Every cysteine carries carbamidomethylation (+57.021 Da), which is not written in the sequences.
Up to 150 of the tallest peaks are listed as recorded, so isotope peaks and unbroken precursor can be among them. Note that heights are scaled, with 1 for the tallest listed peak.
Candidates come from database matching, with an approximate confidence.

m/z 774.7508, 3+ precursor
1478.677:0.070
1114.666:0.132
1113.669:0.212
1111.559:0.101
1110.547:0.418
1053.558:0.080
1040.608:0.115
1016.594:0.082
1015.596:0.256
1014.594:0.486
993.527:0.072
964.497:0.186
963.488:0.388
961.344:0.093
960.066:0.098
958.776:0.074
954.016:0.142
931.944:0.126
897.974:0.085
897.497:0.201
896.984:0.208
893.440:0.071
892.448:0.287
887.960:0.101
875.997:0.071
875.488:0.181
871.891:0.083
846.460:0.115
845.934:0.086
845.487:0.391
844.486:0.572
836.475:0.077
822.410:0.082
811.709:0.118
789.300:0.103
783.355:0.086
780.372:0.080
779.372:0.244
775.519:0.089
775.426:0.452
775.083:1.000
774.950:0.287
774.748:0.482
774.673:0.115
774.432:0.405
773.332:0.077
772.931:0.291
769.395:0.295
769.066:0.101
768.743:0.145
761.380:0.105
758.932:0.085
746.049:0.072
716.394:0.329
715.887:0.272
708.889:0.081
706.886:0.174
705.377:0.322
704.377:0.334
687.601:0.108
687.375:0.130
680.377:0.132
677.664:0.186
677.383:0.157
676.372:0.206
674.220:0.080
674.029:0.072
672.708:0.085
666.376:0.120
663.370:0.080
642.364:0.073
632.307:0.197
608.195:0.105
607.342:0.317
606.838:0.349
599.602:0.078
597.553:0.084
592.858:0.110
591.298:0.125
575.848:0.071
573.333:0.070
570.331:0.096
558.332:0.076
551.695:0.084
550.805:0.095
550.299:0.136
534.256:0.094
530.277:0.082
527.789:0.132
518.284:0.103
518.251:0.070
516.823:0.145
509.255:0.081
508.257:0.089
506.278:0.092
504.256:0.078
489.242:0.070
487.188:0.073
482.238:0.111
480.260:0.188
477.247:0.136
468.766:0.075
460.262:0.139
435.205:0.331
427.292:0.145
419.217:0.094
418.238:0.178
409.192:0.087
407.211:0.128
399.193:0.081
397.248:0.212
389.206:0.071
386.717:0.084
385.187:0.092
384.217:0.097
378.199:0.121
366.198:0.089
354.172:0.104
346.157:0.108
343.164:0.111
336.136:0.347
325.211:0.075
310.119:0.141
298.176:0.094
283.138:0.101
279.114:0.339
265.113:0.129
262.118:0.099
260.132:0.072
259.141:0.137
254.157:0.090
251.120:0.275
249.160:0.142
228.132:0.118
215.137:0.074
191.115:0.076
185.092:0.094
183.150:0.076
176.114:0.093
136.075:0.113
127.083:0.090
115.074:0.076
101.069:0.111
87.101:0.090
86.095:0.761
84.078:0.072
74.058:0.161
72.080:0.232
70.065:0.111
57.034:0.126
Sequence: RPNKPIETYLFALFNENQK
Chance of being right: 90%
Other possibilities: none found
Modified residues: none
Precursor error: +5.9 ppm
Bond coverage: 12 of 18
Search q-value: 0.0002
Measured neutral mass: 2321.231 Da
Identified fragments: 775.083 prec^3 M+1 | 86.095 imm L/I | 774.748 prec^3 | 1110.547 y9 | 963.488 y8 | 606.838 b10^2 | 716.394 b12^2 M+1 | 607.342 b10^2 M+1 | 892.448 y7 | 251.120 y4-NH3^2 | 715.887 b12^2 | 779.372 y6 | 632.307 y5 | 964.497 y8 M+1 | 418.238 b7^2 | 706.886 b12-H2O^2 | 74.058 y1^2 | 768.743 prec-H2O^3 | 460.262 b8-NH3^2 | 550.299 b9^2 | 680.377 b11^2 | 378.199 internal-TYL | 136.075 imm Y | 482.238 y8^2 | 101.069 imm Q | 70.065 imm P | 769.066 prec-NH3^3 | 1111.559 y9 M+1 | 550.805 b9^2 M+1 | 254.157 b2 | 780.372 y6 M+1 | 468.766 b8^2 | 389.206 y3 | 518.251 y4

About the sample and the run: This sample is of Morus alba origin. Sample details: material: suspension culture cells; extract: total protein, phenol extraction, tryptic digest. enzyme=trypsin. For these measurements the instrument was 6550 iFunnel Q-TOF LC/MS and fragmentation was done by CID.